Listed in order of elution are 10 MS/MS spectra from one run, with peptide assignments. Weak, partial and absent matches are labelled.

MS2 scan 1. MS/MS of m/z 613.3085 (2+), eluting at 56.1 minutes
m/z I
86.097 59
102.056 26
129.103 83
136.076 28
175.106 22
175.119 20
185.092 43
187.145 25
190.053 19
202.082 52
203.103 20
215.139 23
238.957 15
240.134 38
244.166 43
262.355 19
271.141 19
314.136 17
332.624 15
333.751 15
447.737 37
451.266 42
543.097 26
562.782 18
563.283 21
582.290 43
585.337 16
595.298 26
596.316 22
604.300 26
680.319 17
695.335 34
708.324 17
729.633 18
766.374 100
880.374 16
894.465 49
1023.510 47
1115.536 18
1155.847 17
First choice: TTEKAEDIYR
Reliability: 0.99
Runners-up: none close
Annotation:
86.097	L/I immonium
102.056	E immonium
136.076	Y immonium
175.106	a2
175.119	y1
185.092	b2-H2O
203.103	b2
314.136	b3-H2O
447.737	y7^2
451.266	y3
562.782	y9^2
563.283	y9^2 iso1
604.300	parent-H2O^2
695.335	y5
766.374	y6
894.465	y7
1023.510	y8

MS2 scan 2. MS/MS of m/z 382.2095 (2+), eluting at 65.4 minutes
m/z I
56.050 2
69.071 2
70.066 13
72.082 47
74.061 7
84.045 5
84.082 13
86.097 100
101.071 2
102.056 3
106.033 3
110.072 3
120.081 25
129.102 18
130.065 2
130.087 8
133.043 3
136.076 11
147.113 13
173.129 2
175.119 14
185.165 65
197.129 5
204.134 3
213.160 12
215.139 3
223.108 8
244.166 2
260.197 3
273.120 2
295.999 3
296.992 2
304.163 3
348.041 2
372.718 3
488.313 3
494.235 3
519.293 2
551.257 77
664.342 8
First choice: VIGGFDR
Reliability: 0.95
Runners-up: none close
Annotation:
72.082	V immonium
86.097	L/I immonium
120.081	F immonium
175.119	y1
185.165	a2
213.160	b2
273.120	y2-NH3
494.235	y4
551.257	y5
664.342	y6

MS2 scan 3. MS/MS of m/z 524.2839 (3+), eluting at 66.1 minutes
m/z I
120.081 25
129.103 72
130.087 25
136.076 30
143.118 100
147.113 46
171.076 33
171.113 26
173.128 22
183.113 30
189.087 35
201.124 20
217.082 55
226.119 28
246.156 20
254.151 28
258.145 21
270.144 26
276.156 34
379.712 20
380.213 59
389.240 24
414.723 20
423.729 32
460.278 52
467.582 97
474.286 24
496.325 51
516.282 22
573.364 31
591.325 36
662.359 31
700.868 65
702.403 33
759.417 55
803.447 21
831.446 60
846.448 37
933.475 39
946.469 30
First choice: AVPQKTDEELAIEK
Reliability: 0.99
Runners-up: none close
Annotation:
129.103	y1-H2O
130.087	y1-NH3
143.118	a2
147.113	y1
171.113	b2
254.151	b5-NH3^2
258.145	y2-H2O
276.156	y2
389.240	y3
460.278	y4
467.582	y12^3
573.364	y5
700.868	y12^2
702.403	y6
831.446	y7
946.469	y8

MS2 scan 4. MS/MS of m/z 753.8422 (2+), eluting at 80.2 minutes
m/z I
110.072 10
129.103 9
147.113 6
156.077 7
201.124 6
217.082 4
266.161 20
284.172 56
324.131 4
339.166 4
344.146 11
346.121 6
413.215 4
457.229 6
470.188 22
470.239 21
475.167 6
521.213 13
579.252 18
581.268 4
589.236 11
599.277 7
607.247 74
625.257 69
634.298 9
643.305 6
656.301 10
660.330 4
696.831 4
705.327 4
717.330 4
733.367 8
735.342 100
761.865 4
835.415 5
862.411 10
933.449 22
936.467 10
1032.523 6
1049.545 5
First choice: TDEEVAEVIGC[Carbamidomethyl]ER
Reliability: 0.90
Runners-up: none close
Annotation:
217.082	b2
346.121	b3
475.167	b4
521.213	y4
634.298	y5
733.367	y6
862.411	y7
933.449	y8
1032.523	y9

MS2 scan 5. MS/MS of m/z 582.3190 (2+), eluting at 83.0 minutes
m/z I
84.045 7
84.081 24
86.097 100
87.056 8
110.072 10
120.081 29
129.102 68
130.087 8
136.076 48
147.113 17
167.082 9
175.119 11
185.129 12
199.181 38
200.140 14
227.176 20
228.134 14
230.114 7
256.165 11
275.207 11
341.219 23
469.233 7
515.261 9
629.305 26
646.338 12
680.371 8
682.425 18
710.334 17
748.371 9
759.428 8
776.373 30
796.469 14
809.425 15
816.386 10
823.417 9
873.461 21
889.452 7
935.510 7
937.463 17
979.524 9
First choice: LLNIM[Oxidation]M[Oxidation]QLR
Reliability: 0.99
Runners-up: none close
Annotation:
84.045	Q-NH3 immonium
86.097	L/I immonium
87.056	N immonium
175.119	y1
199.181	a2
227.176	b2
341.219	b3
469.233	y7^2
646.338	y5-CH4SO
710.334	y5
748.371	b6
823.417	y6
873.461	y7-CH4SO
937.463	y7

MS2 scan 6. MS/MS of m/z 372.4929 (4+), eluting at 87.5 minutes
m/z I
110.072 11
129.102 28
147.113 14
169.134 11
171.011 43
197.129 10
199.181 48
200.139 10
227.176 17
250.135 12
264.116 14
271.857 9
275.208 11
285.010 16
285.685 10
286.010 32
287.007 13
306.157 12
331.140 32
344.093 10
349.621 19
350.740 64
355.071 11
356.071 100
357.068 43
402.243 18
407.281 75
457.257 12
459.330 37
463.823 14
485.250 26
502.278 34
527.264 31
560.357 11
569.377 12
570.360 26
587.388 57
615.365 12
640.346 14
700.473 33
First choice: NIHPVIIIQALKK
Reliability: 0.99
Runners-up: none close
Annotation:
110.072	H immonium
129.102	y1-H2O
147.113	y1
200.139	a2
271.857	y7^3
275.208	y2
285.685	y5-NH3^2
350.740	y6^2
407.281	y7^2
459.330	y4
463.823	y8^2
570.360	y5-NH3
587.388	y5
700.473	y6

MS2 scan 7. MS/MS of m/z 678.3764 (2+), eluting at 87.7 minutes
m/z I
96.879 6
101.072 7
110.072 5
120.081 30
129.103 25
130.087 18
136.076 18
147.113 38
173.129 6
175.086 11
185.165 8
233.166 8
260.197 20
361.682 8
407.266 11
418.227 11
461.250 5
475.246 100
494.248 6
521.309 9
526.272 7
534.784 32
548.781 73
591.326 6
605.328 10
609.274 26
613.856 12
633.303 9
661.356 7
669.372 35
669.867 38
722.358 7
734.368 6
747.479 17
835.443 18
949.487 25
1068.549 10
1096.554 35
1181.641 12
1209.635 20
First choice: ERAHDLLNFIK
Reliability: 0.99
Runners-up: none close
Annotation:
110.072	H immonium
120.081	F immonium
129.103	y1-H2O
130.087	y1-NH3
147.113	y1
260.197	y2
361.682	b6^2
407.266	y3
418.227	b7^2
475.246	b8^2
494.248	b4
521.309	y4
548.781	b9^2
605.328	b10^2
609.274	b5
613.856	y10^2
669.372	parent-H2O^2
669.867	parent-NH3^2
722.358	b6
747.479	y6
835.443	b7
949.487	b8
1096.554	b9
1181.641	a10
1209.635	b10

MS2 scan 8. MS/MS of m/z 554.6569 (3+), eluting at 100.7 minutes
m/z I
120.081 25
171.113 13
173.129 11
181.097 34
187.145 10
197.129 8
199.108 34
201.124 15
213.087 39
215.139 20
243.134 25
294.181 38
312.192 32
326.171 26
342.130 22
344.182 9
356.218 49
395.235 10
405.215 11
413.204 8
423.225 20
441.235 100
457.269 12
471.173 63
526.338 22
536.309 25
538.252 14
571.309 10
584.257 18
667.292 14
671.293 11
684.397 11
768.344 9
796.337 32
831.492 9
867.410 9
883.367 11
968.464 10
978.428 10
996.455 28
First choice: KAEELIFTSVNLLGK
Reliability: 0.60
Runners-up: none close
Annotation:
120.081	F immonium
571.309	b5
684.397	b6
831.492	y8

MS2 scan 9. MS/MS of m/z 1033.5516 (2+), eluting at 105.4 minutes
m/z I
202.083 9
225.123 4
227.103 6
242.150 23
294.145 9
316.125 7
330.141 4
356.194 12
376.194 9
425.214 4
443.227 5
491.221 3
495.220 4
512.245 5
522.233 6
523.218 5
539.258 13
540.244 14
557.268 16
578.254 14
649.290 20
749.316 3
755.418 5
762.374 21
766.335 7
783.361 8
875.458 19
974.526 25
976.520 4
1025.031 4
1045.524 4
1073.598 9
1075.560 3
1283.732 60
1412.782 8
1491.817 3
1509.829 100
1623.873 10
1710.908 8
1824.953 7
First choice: LQNSNPEPLVVILASDSNR
Reliability: 0.99
Runners-up: none close
Annotation:
202.083	int. NS
225.123	b2-NH3
227.103	int. PE
242.150	b2
316.125	int. NSN
330.141	int. QNS
356.194	b3
376.194	y3
425.214	b4-H2O
443.227	b4
491.221	y4
539.258	b5-H2O
540.244	b5-NH3
557.268	b5
578.254	y5
649.290	y6
755.418	y14^2
762.374	y7
766.335	b7-NH3
783.361	b7
875.458	y8
974.526	y9
1025.031	parent-NH3^2
1073.598	y10
1283.732	y12
1412.782	y13
1491.817	y14-H2O
1509.829	y14
1623.873	y15
1710.908	y16
1824.953	y17

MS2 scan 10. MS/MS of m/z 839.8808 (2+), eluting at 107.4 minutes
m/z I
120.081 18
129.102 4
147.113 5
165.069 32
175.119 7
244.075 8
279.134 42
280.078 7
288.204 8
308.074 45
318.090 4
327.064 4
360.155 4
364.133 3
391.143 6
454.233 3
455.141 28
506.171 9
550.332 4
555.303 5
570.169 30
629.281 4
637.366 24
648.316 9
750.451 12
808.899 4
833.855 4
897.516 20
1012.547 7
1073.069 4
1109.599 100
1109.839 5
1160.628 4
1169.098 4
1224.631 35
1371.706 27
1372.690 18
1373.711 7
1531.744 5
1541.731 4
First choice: M[Oxidation]C[Carbamidomethyl]FDPDFISYVLR
Reliability: 0.90
Runners-up: none close
Annotation:
120.081	F immonium
175.119	y1
244.075	b2-CH4SO
280.078	a2
288.204	y2
308.074	b2
360.155	int. FDP
391.143	b3-CH4SO
455.141	b3
506.171	b4-CH4SO
550.332	y4
555.303	y9^2
570.169	b4
637.366	y5
750.451	y6
897.516	y7
1012.547	y8
1109.599	y9
1224.631	y10
1371.706	y11

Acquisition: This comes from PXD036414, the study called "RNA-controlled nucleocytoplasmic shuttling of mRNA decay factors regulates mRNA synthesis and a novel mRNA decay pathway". The specimen is from Saccharomyces cerevisiae. Experimental condition: treatment: anti-FLAG pull-down (bait Xrn1-FLAG); extract: SDS-PAGE in-gel tryptic digest. Proteolysis was carried out with trypsin. Spectra from Q Exactive, fragmentation method HCD.